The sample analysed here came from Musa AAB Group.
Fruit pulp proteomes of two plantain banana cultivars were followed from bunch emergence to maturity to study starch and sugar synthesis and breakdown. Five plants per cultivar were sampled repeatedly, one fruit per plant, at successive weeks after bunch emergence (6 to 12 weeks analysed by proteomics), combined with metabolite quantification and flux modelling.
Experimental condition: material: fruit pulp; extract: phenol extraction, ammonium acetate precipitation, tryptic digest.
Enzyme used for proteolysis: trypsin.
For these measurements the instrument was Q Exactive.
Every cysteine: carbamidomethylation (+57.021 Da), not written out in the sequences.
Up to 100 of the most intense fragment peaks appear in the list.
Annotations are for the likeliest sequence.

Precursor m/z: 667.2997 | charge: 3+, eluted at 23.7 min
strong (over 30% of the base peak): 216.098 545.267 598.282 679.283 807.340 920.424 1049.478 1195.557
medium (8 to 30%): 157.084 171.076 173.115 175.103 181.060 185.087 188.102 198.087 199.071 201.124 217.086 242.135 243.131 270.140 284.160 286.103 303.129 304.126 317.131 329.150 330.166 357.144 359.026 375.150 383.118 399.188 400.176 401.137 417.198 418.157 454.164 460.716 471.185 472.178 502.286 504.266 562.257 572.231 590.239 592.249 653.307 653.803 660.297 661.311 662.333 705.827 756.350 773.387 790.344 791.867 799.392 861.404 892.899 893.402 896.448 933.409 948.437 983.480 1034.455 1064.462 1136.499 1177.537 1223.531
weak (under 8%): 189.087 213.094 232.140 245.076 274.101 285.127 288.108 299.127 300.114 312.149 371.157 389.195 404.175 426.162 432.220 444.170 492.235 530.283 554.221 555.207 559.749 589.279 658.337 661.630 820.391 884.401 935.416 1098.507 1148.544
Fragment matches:
504.27 → y4
662.33 → y6 +SA
799.39 → y7 +H
896.45 → y8 +P
983.48 → y9 +S
1098.51 → y10 +D
1195.56 → y11 +P
598.28 → y11²⁺
705.83 → y13²⁺ +SQ
756.35 → y14²⁺ +T
791.87 → y15²⁺ +A
892.90 → y17²⁺ +SD
216.10 → b2 +TN
303.13 → b3 +S
418.16 → b4 +D
590.24 → b6 +AT
243.13 → y2-H2O
1177.54 → y11-H2O
589.28 → y11-H2O²⁺
653.31 → y12-H2O²⁺
653.80 → y12-NH3²⁺
198.09 → b2-H2O
199.07 → b2-NH3
286.10 → b3-NH3
471.19 → b5-H2O
572.23 → b6-H2O
188.10 → a2
274.10 → int(SDA)
375.15 → int(SDAT)
893.40 → y17²⁺ M+1
Top candidate: TNSDATSQPDSPHSAKDEL 0.99
Molecular formula: C80H126N24O36 | Precursor error: +0.3 ppm | Intensity explained: 36% | Cleavages seen: 12 of 18 | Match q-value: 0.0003 | Observed mass: 1998.877 Da